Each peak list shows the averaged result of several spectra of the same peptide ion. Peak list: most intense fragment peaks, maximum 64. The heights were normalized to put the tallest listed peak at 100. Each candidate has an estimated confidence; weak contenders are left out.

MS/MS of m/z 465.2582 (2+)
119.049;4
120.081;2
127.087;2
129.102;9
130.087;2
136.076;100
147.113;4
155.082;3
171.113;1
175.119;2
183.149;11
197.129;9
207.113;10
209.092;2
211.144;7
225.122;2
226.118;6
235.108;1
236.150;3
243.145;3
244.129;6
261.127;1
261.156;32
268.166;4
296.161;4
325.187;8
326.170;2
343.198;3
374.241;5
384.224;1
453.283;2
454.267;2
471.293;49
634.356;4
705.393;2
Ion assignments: 147.113 -> y(1) +K, 261.156 -> y(2) +N, 374.241 -> y(3) +I, 471.293 -> y(4) +P, 236.150 -> y(4)^2, 634.356 -> y(5) +Y, 705.393 -> y(6) +A, 225.122 -> b(2) +Q[-17.0265]L, 296.161 -> b(3) +A, 129.102 -> y(1)-H2O, 130.087 -> y(1)-NH3, 243.145 -> y(2)-H2O, 244.129 -> y(2)-NH3, 453.283 -> y(4)-H2O, 454.267 -> y(4)-NH3, 207.113 -> b(2)-H2O, 197.129 -> a(2), 268.166 -> a(3), 183.149 -> internal PI-CO, 211.144 -> internal PI, 235.108 -> internal AY, 261.127 -> internal YP, 325.187 -> internal PIN, 136.076 -> immonium Y
Best hit: Q[-17.0265]LAYPINK
Reliability: 0.99
Other contenders: none close
Formula: C44H68N10O12 | Calculated monoisotopic mass: 928.5018 Da | Share of listed intensity explained: 91% | Backbone bonds with an ion: 6 of 7 | Source protein: Small ribosomal subunit protein bS6 (rpsF, P02358) | Location: 46-53 | Organism: Escherichia coli

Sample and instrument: The sample was sourced from Escherichia coli. Fragmentation was carried out by HCD.